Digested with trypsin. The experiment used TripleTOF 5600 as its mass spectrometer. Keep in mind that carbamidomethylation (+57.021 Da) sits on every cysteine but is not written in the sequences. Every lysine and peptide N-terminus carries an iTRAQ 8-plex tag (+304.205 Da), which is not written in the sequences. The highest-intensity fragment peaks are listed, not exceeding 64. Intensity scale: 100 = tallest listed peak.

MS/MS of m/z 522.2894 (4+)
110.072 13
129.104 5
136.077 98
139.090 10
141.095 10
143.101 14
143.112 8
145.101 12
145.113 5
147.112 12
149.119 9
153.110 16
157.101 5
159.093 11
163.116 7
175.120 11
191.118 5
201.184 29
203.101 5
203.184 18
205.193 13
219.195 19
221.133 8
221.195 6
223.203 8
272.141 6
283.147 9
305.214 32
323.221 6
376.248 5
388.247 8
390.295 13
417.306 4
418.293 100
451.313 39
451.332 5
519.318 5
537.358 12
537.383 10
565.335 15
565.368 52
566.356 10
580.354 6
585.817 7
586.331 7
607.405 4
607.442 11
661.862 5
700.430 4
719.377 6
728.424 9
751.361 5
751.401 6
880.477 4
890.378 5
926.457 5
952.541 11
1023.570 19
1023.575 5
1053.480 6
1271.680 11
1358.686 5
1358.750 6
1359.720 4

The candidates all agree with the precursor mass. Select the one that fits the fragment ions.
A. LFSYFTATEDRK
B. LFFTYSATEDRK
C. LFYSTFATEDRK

(C)

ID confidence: 99%
Ions assigned:
y1: 451.313
y2: 607.405
y5: 952.541
y6: 1023.575
y7 2+: 585.817
y8: 1271.680
y9: 1358.686
b1: 418.293
b2: 565.368
b3: 728.424
a1: 390.295
a2: 537.358
a3: 700.430
imm(Y): 136.077